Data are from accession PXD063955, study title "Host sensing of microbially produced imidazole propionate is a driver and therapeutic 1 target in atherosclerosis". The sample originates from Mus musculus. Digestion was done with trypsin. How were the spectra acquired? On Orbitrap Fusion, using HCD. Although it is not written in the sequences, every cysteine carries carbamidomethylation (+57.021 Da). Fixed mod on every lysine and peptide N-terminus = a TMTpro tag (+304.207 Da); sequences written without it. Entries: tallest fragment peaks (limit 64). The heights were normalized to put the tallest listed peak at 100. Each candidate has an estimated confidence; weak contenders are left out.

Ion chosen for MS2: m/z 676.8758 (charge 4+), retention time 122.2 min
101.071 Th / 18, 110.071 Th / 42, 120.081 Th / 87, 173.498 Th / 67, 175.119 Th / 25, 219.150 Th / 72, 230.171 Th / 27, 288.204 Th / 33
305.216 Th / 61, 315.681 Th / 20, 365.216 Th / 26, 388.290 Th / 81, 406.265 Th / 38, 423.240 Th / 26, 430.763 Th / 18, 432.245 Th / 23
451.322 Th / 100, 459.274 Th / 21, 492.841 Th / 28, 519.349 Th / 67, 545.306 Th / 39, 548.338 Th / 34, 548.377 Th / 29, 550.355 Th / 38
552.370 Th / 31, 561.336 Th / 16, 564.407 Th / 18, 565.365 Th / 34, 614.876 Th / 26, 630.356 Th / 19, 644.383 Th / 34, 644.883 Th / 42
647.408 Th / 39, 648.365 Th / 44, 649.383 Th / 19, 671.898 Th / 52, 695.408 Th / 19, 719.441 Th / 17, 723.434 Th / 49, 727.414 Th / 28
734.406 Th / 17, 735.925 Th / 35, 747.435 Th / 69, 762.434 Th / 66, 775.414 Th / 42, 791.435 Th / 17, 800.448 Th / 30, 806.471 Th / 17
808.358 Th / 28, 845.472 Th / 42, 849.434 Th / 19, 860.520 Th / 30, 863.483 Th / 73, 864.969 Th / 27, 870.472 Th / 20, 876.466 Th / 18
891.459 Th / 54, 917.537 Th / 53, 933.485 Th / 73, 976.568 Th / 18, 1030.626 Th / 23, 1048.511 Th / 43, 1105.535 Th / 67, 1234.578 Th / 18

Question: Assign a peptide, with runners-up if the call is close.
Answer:
* TIQDTLEEQNEDKTK, 0.99

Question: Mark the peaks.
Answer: 101.071 (imm. Q); 305.216 (intact tag); 406.265 (b1); 451.322 (y1); 492.841 (y3²⁺); 519.349 (b2); 550.355 (y4²⁺); 552.370 (y2); 614.876 (y5²⁺); 647.408 (b3); 648.365 (y11³⁺); 649.383 (internal-DKT); 671.898 (y6²⁺); 727.414 (y7-NH3²⁺); 735.925 (y7²⁺); 762.434 (b4); 800.448 (y8²⁺); 845.472 (b5-H2O); 863.483 (b5); 864.969 (y9²⁺); 976.568 (b6)
Apparently also in the isolation window: AGQSVIGLQM[Oxidation]GTNK (3+), giving 561.336 (b3); 565.365 (y2); 723.434 (y4); 747.435 (b5); 860.520 (b6); 870.472 (y5); 917.537 (b7); 1030.626 (b8)